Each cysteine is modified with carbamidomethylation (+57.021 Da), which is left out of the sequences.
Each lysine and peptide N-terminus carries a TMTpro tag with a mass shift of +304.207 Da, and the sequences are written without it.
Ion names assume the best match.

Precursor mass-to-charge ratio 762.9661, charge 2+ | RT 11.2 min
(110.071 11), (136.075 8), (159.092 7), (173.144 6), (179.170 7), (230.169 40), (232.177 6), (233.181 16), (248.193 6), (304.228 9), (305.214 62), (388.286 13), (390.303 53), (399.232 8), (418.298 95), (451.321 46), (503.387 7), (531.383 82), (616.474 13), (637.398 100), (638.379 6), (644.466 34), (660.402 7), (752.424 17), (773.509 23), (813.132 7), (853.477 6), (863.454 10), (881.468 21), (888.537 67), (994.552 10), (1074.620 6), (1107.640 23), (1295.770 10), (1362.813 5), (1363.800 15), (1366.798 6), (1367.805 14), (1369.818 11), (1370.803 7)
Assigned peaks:
  451.321 y1+
  637.398 y2+
  752.424 y3+
  881.468 y4+
  994.552 y5+
  1107.640 y6+
  418.298 b1+
  531.383 b2+
  644.466 b3+
  773.509 b4+
  888.537 b5+
  1074.620 b6+
  863.454 y4-H2O+
  390.303 a1+
  503.387 a2+
  616.474 a3+
  159.092 imm. W
  305.214 intact tag
Putative IDs:
  ILIEDWK (almost certain)
Chemical formula: C60[13C]14H119N11[15N]4O18
Theoretical neutral mass: 1523.9209 Da
Explained intensity: 75%
Backbone bonds with an ion: 6 of 6
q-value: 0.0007
From protein: Glucosidase 2 subunit beta (PRKCSH, P14314)
Location: 143-149
Species: Homo sapiens
Neutral mass: 1523.918 Da

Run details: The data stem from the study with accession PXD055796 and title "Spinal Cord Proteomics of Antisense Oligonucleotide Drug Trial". Sample source (organism): Homo sapiens. Conditions of this sample: run type: fraction series; material: spinal cord tissue; extract: high-pH reversed-phase peptide fraction; fraction: 06. Digest: trypsin. The instrument was Orbitrap Astral, and the fragmentation method was HCD.